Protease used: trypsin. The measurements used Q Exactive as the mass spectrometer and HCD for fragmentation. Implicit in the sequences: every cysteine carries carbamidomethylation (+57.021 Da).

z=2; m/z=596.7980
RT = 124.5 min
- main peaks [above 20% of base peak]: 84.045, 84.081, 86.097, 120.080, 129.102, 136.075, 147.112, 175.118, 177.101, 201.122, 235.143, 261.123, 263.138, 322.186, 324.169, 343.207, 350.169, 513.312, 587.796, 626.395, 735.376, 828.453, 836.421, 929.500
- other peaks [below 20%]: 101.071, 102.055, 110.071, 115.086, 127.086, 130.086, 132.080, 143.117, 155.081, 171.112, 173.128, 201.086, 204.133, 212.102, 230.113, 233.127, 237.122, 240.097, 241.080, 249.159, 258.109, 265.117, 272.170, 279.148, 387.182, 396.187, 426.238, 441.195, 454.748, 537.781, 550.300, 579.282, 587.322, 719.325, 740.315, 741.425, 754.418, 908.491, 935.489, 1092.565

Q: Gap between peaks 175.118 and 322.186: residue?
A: A gap of 147.068 fits phenylalanine (F), residue mass 147.068.

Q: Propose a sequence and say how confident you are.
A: QEVTGQLDFR (0.99)

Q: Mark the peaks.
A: 86.097 immonium L/I, 587.796 precursor-H2O 2+, 322.186 y2, 120.080 immonium F, 836.421 y7, 175.118 y1, 735.376 y6, 84.045 immonium E-H2O, 935.489 y8, 102.055 immonium E, 101.071 a1, 258.109 b2, 240.097 b2-H2O, 230.113 a2, 550.300 y4, 441.195 b4-NH3, 241.080 b2-NH3

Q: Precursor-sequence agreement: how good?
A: Computed m/z 596.8015, giving -5.8 ppm error.

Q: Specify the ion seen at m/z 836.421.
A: The peak at m/z 836.421 is the ion y7, which here means the last 7 residues (TGQLDFR), charge 1+.

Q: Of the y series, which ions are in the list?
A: y1, y2, y4, y6, y7 and y8.

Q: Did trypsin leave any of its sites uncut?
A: Missed sites: 0.